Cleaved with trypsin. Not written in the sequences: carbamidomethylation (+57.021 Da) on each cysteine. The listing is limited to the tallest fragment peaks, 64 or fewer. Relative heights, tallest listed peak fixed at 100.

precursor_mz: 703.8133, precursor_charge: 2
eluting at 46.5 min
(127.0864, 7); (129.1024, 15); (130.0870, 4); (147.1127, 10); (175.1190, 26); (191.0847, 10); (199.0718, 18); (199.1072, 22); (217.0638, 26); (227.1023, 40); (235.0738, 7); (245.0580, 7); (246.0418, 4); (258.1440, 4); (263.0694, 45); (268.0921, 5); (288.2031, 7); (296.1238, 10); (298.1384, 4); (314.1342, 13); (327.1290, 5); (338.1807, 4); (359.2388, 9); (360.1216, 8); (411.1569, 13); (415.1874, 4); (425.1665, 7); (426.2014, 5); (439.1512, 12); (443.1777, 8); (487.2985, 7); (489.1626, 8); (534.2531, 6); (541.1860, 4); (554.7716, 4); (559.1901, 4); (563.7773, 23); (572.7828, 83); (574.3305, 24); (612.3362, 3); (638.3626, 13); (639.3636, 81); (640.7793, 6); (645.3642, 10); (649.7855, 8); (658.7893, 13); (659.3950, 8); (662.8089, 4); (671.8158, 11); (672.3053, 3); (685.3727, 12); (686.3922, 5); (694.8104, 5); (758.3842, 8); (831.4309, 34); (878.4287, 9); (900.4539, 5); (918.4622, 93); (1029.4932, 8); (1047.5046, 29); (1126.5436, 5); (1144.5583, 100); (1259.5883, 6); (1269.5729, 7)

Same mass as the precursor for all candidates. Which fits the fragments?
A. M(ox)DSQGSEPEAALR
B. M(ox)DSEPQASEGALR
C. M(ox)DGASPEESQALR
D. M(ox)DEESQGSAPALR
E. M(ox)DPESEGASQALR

Choice E (M(ox)DPESEGASQALR). Number of matched b and y ions: 7 for A, 8 for B, 9 for C, 7 for D and 15 for E.

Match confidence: secure, 99%
Interpreted peaks: 1144.5583 y11, 918.4622 y9, 572.7828 y11^2+, 263.0694 b2, 227.1023 internal PE, 831.4309 y8, 1047.5046 y10, 175.1190 y1, 574.3305 y5, 563.7773 y11-H2O^2+, 199.1072 internal PE-CO, 199.0718 b2-CH4SO, 314.1342 internal PES, 671.8158 precursor-CH4SO^2+, 645.3642 y6, 296.1238 b3-CH4SO, 359.2388 y3, 360.1216 b3, 1029.4932 y10-H2O, 443.1777 internal PESE, 489.1626 b4, 425.1665 b4-CH4SO, 245.0580 b2-H2O, 487.2985 y4, 235.0738 a2, 288.2031 y2, 1259.5883 y12, 1126.5436 y11-H2O, 694.8104 precursor-H2O^2+, 900.4539 y9-H2O